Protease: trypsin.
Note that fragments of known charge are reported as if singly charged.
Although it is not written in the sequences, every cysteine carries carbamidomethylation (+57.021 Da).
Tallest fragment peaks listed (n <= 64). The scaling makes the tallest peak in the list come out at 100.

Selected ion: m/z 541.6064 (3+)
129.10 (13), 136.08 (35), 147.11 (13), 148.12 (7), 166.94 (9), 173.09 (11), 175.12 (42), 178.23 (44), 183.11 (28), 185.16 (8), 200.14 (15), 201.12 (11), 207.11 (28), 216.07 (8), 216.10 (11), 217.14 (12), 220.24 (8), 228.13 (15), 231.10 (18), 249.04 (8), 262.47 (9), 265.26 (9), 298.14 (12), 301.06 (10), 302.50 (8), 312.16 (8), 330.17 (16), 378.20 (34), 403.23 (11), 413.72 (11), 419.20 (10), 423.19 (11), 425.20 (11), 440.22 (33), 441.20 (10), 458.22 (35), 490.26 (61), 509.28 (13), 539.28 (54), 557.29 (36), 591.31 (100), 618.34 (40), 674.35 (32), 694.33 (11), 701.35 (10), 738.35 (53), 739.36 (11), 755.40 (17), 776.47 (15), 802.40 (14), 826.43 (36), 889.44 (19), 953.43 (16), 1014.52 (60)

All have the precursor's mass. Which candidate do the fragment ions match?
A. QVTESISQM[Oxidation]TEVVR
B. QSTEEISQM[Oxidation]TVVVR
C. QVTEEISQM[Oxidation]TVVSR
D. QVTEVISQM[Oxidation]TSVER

D, QVTEVISQM[Oxidation]TSVER. Matches (b and y ions) = 3 for A, 2 for B, 3 for C and 9 for D.

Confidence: confident, 99%
Assignments: {"y1": 175.12, "y3": 403.23, "y4": 490.26, "y5": 591.31, "y6": 738.35, "y8": 953.43, "b2": 228.13, "b4": 458.22, "b5": 557.29, "y6-CH4SO": 674.35, "y8-CH4SO": 889.44, "y13-NH3++": 739.36, "b3-NH3": 312.16, "b4-H2O": 440.22, "b4-NH3": 441.20, "b5-H2O": 539.28, "a2": 200.14, "internal VT-H2O": 183.11, "internal VT": 201.12, "internal SQ": 216.10, "internal TE": 231.10, "internal VTE": 330.17}